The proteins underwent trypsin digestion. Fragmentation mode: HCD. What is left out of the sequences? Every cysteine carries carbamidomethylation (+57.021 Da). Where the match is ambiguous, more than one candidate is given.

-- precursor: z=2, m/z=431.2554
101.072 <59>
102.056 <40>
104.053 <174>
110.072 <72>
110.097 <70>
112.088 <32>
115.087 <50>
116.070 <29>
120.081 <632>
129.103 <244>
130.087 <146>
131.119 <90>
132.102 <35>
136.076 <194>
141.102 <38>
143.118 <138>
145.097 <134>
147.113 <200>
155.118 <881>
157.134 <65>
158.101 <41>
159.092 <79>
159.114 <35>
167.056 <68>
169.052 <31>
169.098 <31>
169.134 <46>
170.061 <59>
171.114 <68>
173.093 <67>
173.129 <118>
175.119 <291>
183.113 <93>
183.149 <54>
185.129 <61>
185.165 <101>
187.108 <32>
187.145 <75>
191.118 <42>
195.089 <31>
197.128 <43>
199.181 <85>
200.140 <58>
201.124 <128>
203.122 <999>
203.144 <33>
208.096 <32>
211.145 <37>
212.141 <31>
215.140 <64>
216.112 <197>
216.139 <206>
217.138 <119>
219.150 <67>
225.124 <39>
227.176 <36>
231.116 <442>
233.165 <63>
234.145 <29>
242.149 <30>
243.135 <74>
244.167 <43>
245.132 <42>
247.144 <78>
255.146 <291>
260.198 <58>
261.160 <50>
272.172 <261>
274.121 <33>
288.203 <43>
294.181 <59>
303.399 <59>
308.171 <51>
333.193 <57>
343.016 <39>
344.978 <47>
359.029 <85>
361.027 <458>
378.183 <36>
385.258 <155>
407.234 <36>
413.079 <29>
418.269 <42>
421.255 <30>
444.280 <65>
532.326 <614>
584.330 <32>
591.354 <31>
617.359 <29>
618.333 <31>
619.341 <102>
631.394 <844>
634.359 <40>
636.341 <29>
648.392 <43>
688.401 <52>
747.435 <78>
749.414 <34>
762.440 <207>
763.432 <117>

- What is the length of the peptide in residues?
  Residue count: 7.

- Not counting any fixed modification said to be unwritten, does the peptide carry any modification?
  None.

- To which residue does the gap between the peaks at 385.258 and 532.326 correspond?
  Between the peaks lies a gap of 147.068, matching phenylalanine (F), for which the residue mass is 147.068.

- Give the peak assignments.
  y1	175.119
y2	272.172
y3	385.258
y4	532.326
y5	631.394
y6	762.440
b2	231.116
y2-17	255.146
a2	203.122
int. IP-28	183.149
int. IP	211.145
int. VF-28	219.150
int. FI-28	233.165
int. VF	247.144
int. FI	261.160
int. MVF	378.183
immonium M	104.053
immonium R-17	112.088
immonium F	120.081

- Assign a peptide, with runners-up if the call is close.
  1. VMVFIPR (prob. 0.99)

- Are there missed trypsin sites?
  There are none.